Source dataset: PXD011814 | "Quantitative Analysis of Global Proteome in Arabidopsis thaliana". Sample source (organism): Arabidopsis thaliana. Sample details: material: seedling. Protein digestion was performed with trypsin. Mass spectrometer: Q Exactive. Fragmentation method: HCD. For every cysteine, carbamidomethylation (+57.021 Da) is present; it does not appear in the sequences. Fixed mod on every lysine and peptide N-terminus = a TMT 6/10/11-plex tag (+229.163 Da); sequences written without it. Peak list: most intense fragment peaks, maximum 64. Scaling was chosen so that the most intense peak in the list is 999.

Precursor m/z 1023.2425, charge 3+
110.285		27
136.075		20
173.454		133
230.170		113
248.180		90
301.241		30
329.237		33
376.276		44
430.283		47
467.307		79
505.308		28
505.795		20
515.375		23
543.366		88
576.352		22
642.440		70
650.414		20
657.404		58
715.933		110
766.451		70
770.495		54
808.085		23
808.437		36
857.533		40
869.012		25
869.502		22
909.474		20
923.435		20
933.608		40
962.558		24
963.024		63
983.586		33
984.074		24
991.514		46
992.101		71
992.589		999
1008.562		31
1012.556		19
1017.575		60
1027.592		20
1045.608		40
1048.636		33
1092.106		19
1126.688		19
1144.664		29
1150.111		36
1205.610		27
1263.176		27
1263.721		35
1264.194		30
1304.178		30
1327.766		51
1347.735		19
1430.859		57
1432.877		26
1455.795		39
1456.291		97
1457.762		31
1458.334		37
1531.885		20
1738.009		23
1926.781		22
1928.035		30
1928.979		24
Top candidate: VTIVQSSTVYNDTPATIDKAEK
Assignment confidence: more likely than not, 65%
Next best: VTIVQSSTVYNDTPATLDKAEK, less likely, 35%
Precursor neutral mass: 3066.706 Da
Annotation, taking the likeliest candidate:
- 230.170: whole tag
- 715.933: y9^2+
- 543.366: b3
- 467.307: y4^2+
- 642.440: b4
- 766.451: y10^2+
- 1017.575: parent-NH3^3+
- 1430.859: y9
- 770.495: b5
- 430.283: b2
- 376.276: y1
- 933.608: y4
- 1045.608: b8
- 857.533: b6
- 1048.636: y5
- 329.237: b1
- 301.241: a1
- 1144.664: b9
- 1263.176: y19^2+
- 515.375: a3
- 576.352: y3
- 136.075: imm(Y)
- 1531.885: y10
- 1027.592: b8-H2O